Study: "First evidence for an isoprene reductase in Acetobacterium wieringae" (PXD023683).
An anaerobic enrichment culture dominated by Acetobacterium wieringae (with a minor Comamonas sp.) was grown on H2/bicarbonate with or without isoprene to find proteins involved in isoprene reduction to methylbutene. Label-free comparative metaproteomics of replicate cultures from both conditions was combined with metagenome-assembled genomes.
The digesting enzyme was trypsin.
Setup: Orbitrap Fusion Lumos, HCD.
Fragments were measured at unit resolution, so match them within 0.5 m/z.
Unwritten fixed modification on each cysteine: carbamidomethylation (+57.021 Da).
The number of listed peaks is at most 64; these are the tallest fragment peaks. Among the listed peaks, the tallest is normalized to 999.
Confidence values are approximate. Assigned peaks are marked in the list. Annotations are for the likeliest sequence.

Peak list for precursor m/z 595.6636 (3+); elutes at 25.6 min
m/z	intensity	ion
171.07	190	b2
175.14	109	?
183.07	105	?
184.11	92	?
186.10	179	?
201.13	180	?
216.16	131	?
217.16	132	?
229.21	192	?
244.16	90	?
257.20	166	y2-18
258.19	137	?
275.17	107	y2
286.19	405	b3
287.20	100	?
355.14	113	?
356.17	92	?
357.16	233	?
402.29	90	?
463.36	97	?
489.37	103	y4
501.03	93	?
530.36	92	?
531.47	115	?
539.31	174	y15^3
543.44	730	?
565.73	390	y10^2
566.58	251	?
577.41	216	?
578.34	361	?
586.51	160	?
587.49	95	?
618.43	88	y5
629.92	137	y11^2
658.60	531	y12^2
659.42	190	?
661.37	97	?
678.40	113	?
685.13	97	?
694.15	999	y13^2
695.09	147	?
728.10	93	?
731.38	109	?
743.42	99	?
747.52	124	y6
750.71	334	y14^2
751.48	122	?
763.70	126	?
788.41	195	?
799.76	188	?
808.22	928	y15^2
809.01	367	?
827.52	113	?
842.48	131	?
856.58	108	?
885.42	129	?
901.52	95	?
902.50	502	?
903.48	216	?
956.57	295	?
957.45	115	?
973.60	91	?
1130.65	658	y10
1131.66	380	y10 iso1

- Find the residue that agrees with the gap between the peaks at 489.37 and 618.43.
  The observed gap, 129.06, agrees with the residue mass of glutamate (E), 129.04.

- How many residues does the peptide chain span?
  It has 17 residues.

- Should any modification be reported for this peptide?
  No reportable modification.

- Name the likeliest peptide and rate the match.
  1. GIDLAGKPASKEETIQK | 0.99

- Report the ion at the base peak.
  m/z 694.15, ion y13^2, the last 13 residues (AGKPASKEETIQK), charge 2+.

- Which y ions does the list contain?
  y2, y4, y5, y6, y10, y11, y12, y13, y14 and y15.